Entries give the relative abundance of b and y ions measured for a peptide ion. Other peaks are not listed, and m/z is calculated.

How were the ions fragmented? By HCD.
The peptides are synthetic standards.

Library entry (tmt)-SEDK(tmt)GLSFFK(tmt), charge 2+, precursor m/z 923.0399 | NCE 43
317.202/290 <b1+>,376.276/440 <y1+>,446.245/320 <b2+>,488.279/30 <b5++>,523.344/250 <y2+>,
561.272/1000 <b3+>,588.337/20 <b7++>,642.908/30 <y7++>,670.413/100 <y3+>,757.445/140 <y4+>,
870.529/30 <y5+>,918.530/150 <b4+>,927.550/70 <y6+>,975.551/250 <b5+>,1088.635/80 <b6+>,
1175.667/40 <b7+>,1284.808/20 <y7+>,1322.736/20 <b8+>

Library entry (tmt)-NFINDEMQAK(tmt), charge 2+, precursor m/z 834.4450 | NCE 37
344.213/1000 <b1+>,376.276/570 <y1+>,447.313/470 <y2+>,491.282/910 <b2+>,575.371/280 <y3+>,
604.366/390 <b3+>,706.412/280 <y4+>,718.409/200 <b4+>,833.435/660 <b5+>,835.455/290 <y5+>,
950.481/140 <y6+>,962.478/380 <b6+>,1064.524/250 <y7+>,1093.519/170 <b7+>,1177.608/120 <y8+>,
1221.577/150 <b8+>,1292.614/60 <b9+>,1324.677/60 <y9+>

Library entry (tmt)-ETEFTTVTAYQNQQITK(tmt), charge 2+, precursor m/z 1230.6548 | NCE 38
359.213/590 <b1+>,376.276/750 <y1+>,460.260/330 <b2+>,477.323/1000 <y2+>,589.303/950 <b3+>,
590.407/550 <y3+>,718.466/330 <y4+>,736.371/620 <b4+>,837.419/480 <b5+>,846.525/170 <y5+>,
938.467/580 <b6+>,960.568/260 <y6+>,1037.535/410 <b7+>,1088.626/200 <y7+>,1138.583/250 <b8+>,
1209.620/160 <b9+>,1251.689/160 <y8+>,1322.727/90 <y9+>,1372.683/100 <b10+>,1423.774/140 <y10+>,
1500.742/40 <b11+>,1522.843/40 <y11+>,1623.890/40 <y12+>

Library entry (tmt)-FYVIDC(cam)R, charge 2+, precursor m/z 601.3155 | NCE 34
175.119/60 <y1+>,335.150/1000 <y2+>,377.239/90 <b1+>,450.177/30 <y3+>,540.302/100 <b2+>,
563.261/10 <y4+>,639.370/150 <b3+>,662.329/20 <y5+>,752.454/80 <b4+>,825.392/40 <y6+>,
867.481/480 <b5+>,1027.512/20 <b6+>

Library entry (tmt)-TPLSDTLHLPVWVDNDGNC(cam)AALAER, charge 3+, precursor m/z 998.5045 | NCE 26
175.119/71 <y1+>,304.162/18 <y2+>,331.218/71 <b1+>,375.199/71 <y3+>,488.283/54 <y4+>,
547.806/1000 <b8++>,559.320/54 <y5+>,604.348/875 <b9++>,630.357/36 <y6+>,652.874/36 <b10++>,
702.408/303 <b11++>,743.414/89 <b5+>,795.448/125 <b12++>,844.461/71 <b6+>,844.982/161 <b13++>,
893.912/250 <y16++>,902.496/143 <b14++>,950.455/125 <y17++>,957.545/286 <b7+>,959.517/54 <b15++>,
961.452/143 <y9+>,1017.031/71 <b16++>,1076.479/36 <y10+>,1094.604/161 <b8+>,1190.522/125 <y11+>,
1207.688/179 <b9+>,1253.615/36 <b21++>,1305.549/143 <y12+>,1310.157/54 <b22++>,1404.617/125 <y13+>,
1590.697/89 <y14+>,1786.818/214 <y16+>

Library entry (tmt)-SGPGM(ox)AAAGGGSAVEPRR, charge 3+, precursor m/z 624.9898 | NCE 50
175.119/430 <y1+>,214.640/130 <y3++>,317.202/110 <b1+>,328.696/10 <y5++>,364.214/20 <y6++>,
374.224/290 <b2+>,407.730/10 <y7++>,428.273/110 <y3+>,471.276/30 <b3+>,493.262/20 <y10++>,
528.298/1000 <b4+>,528.781/10 <y11++>,557.315/20 <y4+>,599.818/20 <y13++>,656.384/20 <y5+>,
675.333/140 <b5+>,727.421/10 <y6+>,746.370/40 <b6+>,817.408/10 <b7+>,928.496/10 <y9+>,
985.517/30 <y10+>,1056.554/10 <y11+>

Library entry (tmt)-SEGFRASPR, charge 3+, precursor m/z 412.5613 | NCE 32
175.119/450 <y1+>,272.172/270 <y2+>,293.675/50 <y5++>,317.202/170 <b1+>,359.204/330 <y3+>,
395.720/1000 <y7++>,403.722/320 <b5++>,430.241/990 <y4+>,439.240/80 <b6++>,446.245/570 <b2+>,
460.241/150 <y8++>,482.756/970 <b7++>,503.266/910 <b3+>,650.335/270 <b4+>

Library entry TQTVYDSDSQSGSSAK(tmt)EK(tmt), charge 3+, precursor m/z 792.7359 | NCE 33
230.114/340 <b2+>,331.161/180 <b3+>,376.276/30 <y1+>,430.230/40 <b4+>,467.310/30 <y4++>,
510.826/40 <y5++>,554.342/30 <y6++>,582.853/100 <y7++>,626.369/120 <y8++>,690.398/70 <y9++>,
733.914/320 <y10++>,791.428/140 <y11++>,834.944/400 <y12++>,892.457/510 <y13++>,973.989/1000 <y14++>,
1020.645/20 <y5+>,1023.523/240 <y15++>,1074.047/390 <y16++>

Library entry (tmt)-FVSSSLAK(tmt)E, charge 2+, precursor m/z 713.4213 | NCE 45
377.239/1000 <b1+>,476.307/340 <b2+>,505.318/300 <y2+>,563.339/250 <b3+>,576.355/290 <y3+>,
650.371/190 <b4+>,689.440/110 <y4+>,737.403/270 <b5+>,776.472/120 <y5+>,850.487/170 <b6+>,
863.504/90 <y6+>,921.524/70 <b7+>,950.536/150 <y7+>,1049.604/70 <y8+>

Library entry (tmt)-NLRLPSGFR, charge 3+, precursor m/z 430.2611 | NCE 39
175.119/440 <y1+>,282.150/190 <y5++>,307.203/600 <b3++>,322.187/30 <y2+>,344.213/530 <b1+>,
363.745/70 <b4++>,379.209/130 <y3+>,412.271/30 <b5++>,416.743/30 <y7++>,455.787/100 <b6++>,
457.297/430 <b2+>,466.241/400 <y4+>,473.285/80 <y8++>,484.298/360 <b7++>,557.832/120 <b8++>,
563.294/1000 <y5+>,613.398/10 <b3+>,676.378/210 <y6+>,967.589/20 <b7+>

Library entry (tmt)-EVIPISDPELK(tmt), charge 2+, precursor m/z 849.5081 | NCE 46
359.213/1000 <b1+>,376.276/140 <y1+>,458.281/440 <b2+>,489.360/100 <y2+>,571.365/110 <b3+>,
618.402/20 <y3+>,715.455/150 <y4+>